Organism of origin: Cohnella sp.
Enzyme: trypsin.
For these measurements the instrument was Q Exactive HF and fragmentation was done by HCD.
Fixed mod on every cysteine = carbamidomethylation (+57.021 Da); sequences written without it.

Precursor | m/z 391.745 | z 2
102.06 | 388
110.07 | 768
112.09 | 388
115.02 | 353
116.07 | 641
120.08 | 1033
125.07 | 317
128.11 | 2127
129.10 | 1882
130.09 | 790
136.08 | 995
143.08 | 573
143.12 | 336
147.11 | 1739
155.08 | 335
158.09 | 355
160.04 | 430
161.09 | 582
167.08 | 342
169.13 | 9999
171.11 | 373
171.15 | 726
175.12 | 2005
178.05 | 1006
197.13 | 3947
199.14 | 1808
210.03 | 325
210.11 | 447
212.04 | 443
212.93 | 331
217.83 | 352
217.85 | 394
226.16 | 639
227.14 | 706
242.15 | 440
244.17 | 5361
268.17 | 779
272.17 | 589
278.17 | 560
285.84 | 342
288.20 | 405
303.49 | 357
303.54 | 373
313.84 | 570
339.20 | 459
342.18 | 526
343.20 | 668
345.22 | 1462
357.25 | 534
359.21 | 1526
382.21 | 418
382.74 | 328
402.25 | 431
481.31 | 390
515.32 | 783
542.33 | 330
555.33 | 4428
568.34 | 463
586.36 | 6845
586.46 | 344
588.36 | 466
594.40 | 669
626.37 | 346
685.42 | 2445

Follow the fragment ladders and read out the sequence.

Charge 2+ and m/z 391.745 put the neutral mass of the precursor at 781.475 Da.

From the C-terminus, the y series, with water plus one proton (19.018) as its origin:
y1 147.11: +128.09 = K
y2 244.17: +97.06 = P
y3 345.22: +101.05 = T
y5 515.32: +170.10 = possibly A + V, or G + L/I (order not shown)
y6 586.36: +71.04 = A
y7 685.42: +99.06 = V
MH+ exceeds the last y ion by 97.06, corresponding to P

The b series is read from the N-terminus and starts from a proton (1.007):
b2 197.13: +196.12 = possibly P + V (order not shown)
b3 268.17: +71.04 = A
b4 339.20: +71.03 = A

b 339.20 plus y 345.22 differs from the neutral mass plus two protons by 99.07 = V

PVAAVTPK is the matched peptide, and its calculated mass is 781.470 Da.

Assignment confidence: 0.99
Labelled peaks: 129.10 -> y1-H2O | 130.09 -> y1-NH3 | 143.08 -> int. AA | 143.12 -> int. VA-CO | 147.11 -> y1 | 169.13 -> a2 | 171.11 -> int. VA | 197.13 -> b2 | 226.16 -> y2-H2O | 227.14 -> y2-NH3 | 242.15 -> int. VAA | 244.17 -> y2 | 268.17 -> b3 | 339.20 -> b4 | 343.20 -> int. AAVT | 345.22 -> y3 | 382.74 -> prec-H2O 2+ | 515.32 -> y5 | 568.34 -> y6-H2O | 586.36 -> y6 | 685.42 -> y7